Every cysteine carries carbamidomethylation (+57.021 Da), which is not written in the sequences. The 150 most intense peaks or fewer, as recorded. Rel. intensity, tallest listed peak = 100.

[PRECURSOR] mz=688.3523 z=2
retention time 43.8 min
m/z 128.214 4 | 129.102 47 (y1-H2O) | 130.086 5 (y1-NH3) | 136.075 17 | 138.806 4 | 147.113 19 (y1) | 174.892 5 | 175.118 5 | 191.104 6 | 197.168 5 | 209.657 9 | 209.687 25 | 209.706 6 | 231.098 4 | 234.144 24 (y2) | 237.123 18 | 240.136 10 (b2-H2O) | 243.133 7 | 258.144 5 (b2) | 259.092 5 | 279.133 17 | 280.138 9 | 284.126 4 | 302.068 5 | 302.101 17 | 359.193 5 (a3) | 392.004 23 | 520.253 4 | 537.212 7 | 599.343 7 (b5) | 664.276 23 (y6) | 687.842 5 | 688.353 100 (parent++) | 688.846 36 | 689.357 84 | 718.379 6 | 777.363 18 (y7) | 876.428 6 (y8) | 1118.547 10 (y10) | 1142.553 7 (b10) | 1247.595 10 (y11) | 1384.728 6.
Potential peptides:
1) KEELVLGEEDSK (confidence 99%)
Mods: none | Molecular formula: C58H98N14O24 | Calculated monoisotopic mass: 1374.6878 Da | Mass error: +1.6 ppm | Matched intensity: 46% | Bonds covered: 7 of 11 | Observed mass: 1374.690 Da | Stretches of unproven order: E3-L4, G7-D10

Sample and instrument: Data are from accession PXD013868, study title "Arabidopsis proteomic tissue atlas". The sample originates from Arabidopsis thaliana. Recorded for this sample: strain: Columbia-0; genotype: wild type. The peptides come from proteins digested with trypsin. Spectra from Q Exactive HF, fragmentation method HCD.